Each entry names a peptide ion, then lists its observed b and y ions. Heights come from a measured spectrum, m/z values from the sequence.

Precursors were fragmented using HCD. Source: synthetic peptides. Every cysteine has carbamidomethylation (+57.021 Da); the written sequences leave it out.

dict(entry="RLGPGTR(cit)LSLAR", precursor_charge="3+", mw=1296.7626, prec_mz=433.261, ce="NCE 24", msms=[(175.119,0.03,"y1"),(223.640,0.04,"y4(2+)"),(246.156,0.11,"y2"),(270.192,0.04,"b2"),(280.182,0.11,"y5(2+)"),(291.672,0.03,"b6(2+)"),(327.214,0.09,"b3"),(358.724,0.02,"y6(2+)"),(359.240,0.21,"y3"),(370.214,0.06,"b7(2+)"),(426.756,0.01,"b8(2+)"),(446.272,1.00,"y4"),(481.288,0.18,"b5"),(559.356,0.72,"y5"),(582.336,0.25,"b6"),(716.441,0.02,"y6"),(739.421,0.11,"b7")])

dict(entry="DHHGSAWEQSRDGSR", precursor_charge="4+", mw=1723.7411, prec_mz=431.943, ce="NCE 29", msms=[(175.119,0.04,"y1"),(195.580,0.04,"b3(2+)"),(224.090,0.03,"b4(2+)"),(253.093,0.06,"b2"),(267.606,0.12,"b5(2+)"),(295.654,0.01,"y5(2+)"),(303.125,0.05,"b6(2+)"),(319.172,0.17,"y3"),(339.170,0.11,"y6(2+)"),(374.176,0.04,"y9(3+)"),(390.152,0.07,"b3"),(396.165,0.05,"b7(2+)"),(403.199,0.37,"y7(2+)"),(434.199,0.05,"y4"),(447.173,0.04,"b4"),(460.686,0.02,"b8(2+)"),(467.720,1.00,"y8(2+)"),(491.559,0.03,"y13(3+)"),(534.206,0.09,"b5"),(560.760,0.61,"y9(2+)"),(596.279,0.18,"y10(2+)"),(605.243,0.14,"b6"),(639.795,0.03,"y11(2+)"),(668.305,0.02,"y12(2+)"),(791.322,0.03,"b7")])

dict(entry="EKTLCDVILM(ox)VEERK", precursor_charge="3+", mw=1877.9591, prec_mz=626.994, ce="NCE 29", msms=[(147.113,0.03,"y1"),(258.145,0.14,"b2"),(303.214,0.13,"y2"),(330.687,0.04,"y5(2+)"),(359.193,0.13,"b3"),(404.205,0.14,"y6(2+)"),(432.257,0.18,"y3"),(460.747,0.30,"y7(2+)"),(517.289,0.12,"y8(2+)"),(561.299,0.29,"y4"),(566.823,0.04,"y9(2+)"),(624.337,0.21,"y10(2+)"),(660.367,0.42,"y5"),(704.352,0.47,"y11(2+)"),(747.334,0.06,"b6"),(760.894,0.41,"y12(2+)"),(807.403,0.46,"y6"),(811.418,1.00,"y13(2+)"),(846.403,0.22,"b7"),(920.487,0.43,"y7"),(959.487,0.18,"b8"),(1033.571,0.14,"y8")])

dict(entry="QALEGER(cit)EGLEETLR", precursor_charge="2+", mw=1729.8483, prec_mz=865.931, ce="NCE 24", msms=[(175.119,0.18,"y1"),(200.103,0.25,"b2"),(288.203,0.12,"y2"),(313.187,0.41,"b3"),(389.251,0.26,"y3"),(442.230,0.36,"b4"),(499.251,0.05,"b5"),(518.293,0.35,"y4"),(552.288,0.01,"y9(2+)"),(628.294,0.16,"b6"),(645.320,0.09,"y11(2+)"),(647.336,0.49,"y5"),(709.842,0.16,"y12(2+)"),(760.420,0.13,"y6"),(766.384,0.50,"y13(2+)"),(785.379,0.09,"b7"),(801.902,0.07,"y14(2+)"),(817.441,1.00,"y7"),(914.421,0.13,"b8"),(946.484,0.73,"y8"),(971.443,0.01,"b9"),(1084.527,0.06,"b10"),(1103.569,0.37,"y9"),(1213.570,0.05,"b11"),(1232.612,0.09,"y10"),(1289.633,0.56,"y11"),(1342.612,0.03,"b12"),(1418.676,0.29,"y12"),(1531.760,0.10,"y13"),(1556.744,0.01,"b14")])